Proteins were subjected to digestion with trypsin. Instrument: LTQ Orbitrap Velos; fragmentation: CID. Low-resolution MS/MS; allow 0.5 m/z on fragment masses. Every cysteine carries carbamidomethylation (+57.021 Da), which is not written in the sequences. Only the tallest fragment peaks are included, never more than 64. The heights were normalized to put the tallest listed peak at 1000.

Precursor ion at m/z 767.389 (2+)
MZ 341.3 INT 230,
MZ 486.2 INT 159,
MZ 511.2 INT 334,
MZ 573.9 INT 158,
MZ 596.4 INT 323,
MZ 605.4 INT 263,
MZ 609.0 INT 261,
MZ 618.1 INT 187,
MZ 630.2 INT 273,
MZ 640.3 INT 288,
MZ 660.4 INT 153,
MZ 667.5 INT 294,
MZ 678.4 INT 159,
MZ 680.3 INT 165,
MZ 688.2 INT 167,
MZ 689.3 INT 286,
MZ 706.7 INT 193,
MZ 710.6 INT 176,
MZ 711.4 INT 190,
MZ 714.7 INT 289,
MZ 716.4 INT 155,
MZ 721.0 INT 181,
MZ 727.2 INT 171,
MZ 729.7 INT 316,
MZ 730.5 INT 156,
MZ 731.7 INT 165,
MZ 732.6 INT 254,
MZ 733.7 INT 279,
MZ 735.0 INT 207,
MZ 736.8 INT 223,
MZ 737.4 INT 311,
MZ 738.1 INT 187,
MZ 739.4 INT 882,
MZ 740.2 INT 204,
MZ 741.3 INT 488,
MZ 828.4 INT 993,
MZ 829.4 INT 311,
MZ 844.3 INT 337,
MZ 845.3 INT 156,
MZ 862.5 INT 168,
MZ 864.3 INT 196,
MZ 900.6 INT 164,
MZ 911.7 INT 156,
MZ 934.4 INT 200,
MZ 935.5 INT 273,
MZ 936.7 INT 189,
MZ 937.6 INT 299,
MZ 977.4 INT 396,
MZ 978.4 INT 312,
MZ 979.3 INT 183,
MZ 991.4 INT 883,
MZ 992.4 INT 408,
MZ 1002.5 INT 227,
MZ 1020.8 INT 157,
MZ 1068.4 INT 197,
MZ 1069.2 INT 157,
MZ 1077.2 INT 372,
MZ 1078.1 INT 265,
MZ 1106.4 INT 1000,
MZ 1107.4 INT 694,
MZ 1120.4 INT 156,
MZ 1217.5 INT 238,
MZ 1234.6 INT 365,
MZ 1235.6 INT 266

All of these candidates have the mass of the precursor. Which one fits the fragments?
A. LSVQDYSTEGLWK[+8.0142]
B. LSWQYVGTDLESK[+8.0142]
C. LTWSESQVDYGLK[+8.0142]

The answer is A, LSVQDYSTEGLWK[+8.0142].

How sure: 0.99
Matched peaks:
* 1106.4 = y9
* 828.4 = y7
* 991.4 = y8
* 1107.4 = y9 M+1
* 741.3 = y6
* 992.4 = y8 M+1
* 1234.6 = y10
* 511.2 = y4
* 829.4 = y7 M+1
* 667.5 = y11^2
* 640.3 = y5
* 1235.6 = y10 M+1
* 1217.5 = y10-17
* 688.2 = b6-18